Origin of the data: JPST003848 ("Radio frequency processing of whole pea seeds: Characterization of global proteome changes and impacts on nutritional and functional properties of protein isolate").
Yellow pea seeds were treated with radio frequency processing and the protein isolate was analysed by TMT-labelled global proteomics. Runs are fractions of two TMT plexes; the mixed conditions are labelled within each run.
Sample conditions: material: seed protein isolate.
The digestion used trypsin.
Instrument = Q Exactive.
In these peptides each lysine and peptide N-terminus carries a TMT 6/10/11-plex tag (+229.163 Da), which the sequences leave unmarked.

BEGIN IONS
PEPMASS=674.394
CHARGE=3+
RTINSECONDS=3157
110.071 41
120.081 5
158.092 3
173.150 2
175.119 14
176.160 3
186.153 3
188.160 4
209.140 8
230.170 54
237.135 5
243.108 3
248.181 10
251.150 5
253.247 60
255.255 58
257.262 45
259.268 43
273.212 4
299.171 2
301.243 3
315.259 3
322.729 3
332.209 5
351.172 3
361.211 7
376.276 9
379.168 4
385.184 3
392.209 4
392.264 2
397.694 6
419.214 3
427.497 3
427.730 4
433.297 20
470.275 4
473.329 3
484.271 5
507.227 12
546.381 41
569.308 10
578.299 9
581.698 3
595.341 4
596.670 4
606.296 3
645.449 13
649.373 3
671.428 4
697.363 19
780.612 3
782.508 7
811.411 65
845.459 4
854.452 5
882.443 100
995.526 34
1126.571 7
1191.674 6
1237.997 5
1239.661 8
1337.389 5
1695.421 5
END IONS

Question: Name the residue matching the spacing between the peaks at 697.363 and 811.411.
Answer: Subtraction gives 114.048, which matches the residue mass of asparagine (N) (114.043).

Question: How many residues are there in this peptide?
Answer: A total of 14 residues.

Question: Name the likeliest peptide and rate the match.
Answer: {"MHAQNAIMLHVLGK": "99%"}

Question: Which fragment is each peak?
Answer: 882.443 -> b6 | 811.411 -> b5 | 230.170 -> whole tag | 546.381 -> y3 | 110.071 -> Imm-H | 995.526 -> b7 | 433.297 -> y2 | 697.363 -> b4 | 645.449 -> y4 | 569.308 -> b3 | 376.276 -> y1 | 209.140 -> HV-CO internal | 1239.661 -> b9 | 1126.571 -> b8 | 361.211 -> b1 | 782.508 -> y5 | 397.694 -> b5-NH3^2 | 251.150 -> LH internal | 854.452 -> a6 | 237.135 -> HV internal | 470.275 -> a2 | 243.108 -> QN internal | 385.184 -> AQNA internal | 299.171 -> NAI internal

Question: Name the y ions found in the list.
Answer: y1, y2, y3, y4 and y5.

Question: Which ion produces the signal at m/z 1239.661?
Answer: m/z 1239.661 is b9: the first 9 residues (MHAQNAIML), charge 1+.